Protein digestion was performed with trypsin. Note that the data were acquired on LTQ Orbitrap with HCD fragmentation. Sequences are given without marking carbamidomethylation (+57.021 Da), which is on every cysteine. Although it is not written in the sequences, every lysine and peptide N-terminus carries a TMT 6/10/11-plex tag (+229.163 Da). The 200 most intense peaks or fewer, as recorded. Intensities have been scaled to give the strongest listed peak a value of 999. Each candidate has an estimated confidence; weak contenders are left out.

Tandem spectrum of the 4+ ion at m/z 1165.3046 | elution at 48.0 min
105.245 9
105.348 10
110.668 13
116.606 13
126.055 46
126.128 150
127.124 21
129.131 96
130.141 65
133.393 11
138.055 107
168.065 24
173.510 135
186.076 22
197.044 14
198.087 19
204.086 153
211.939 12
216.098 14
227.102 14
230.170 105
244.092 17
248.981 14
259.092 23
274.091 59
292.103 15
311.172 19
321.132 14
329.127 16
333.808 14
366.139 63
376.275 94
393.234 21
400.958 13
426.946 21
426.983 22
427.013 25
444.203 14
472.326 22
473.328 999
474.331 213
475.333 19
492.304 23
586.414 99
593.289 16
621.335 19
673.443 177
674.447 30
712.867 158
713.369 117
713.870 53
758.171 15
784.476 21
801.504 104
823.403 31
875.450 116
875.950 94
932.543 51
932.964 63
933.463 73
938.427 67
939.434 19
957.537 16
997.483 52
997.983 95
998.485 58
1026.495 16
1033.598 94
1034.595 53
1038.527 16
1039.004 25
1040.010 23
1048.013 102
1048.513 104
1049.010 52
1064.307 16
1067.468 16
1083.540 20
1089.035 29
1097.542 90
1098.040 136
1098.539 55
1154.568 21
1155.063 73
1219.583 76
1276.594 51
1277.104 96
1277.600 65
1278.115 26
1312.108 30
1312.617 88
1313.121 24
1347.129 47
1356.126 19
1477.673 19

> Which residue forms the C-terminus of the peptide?
K (lysine).

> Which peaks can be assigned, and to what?
376.275 y1 +K, 473.328 y2 +P, 586.414 y3 +L, 673.443 y4 +S, 801.504 y5 +Q, 932.543 y6 +M, 1033.598 y7 +T, 393.234 b1 +Y, 492.304 b2 +V, 823.403 b5 +ESD, 938.427 b6 +D, 1067.468 b7 +E, 712.867 b8++ +K, 875.450 b11++ +PLD, 932.964 b12++ +D, 997.483 b13++ +E, 1048.013 b14++ +T, 1097.542 b15++ +V, 1154.568 b16++ +N, 1276.594 b18++ +ED, 1312.108 b19++ +A, 784.476 y5-NH3, 1039.004 b14-H2O++, 1089.035 b15-NH3++, 1347.129 b20-NH3++, 198.087 QS-H2O internal, 216.098 QS internal, 244.092 NE internal, 230.170 tag ion, 126.128 reporter ion, 127.124 reporter ion, 129.131 reporter ion, 130.141 reporter ion, 474.331 y2 M+1, 475.333 y2 M+2, 674.447 y4 M+1, 713.369 b8++ M+1, 713.870 b8++ M+2, 875.950 b11++ M+1, 933.463 b12++ M+1, 939.434 b6 M+1, 997.983 b13++ M+1, 998.485 b13++ M+2, 1034.595 y7 M+1, 1048.513 b14++ M+1, 1049.010 b14++ M+2, 1098.040 b15++ M+1, 1098.539 b15++ M+2, 1277.104 b18++ M+1, 1277.600 b18++ M+2, 1312.617 b19++ M+1, 1313.121 b19++ M+2

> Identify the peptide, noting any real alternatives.
1) YVESDDEKPLDDETVNEDASNENSENDITMQSLPK, 99%

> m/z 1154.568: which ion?
The peak at m/z 1154.568 belongs to b16++, i.e. the first 16 residues (YVESDDEKPLDDETVN), charge 2+.

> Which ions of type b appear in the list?
b1, b2, b5, b6, b7, b8, b11, b12, b13, b14, b15, b16, b18 and b19.

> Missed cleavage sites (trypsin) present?
Missed cleavages: none.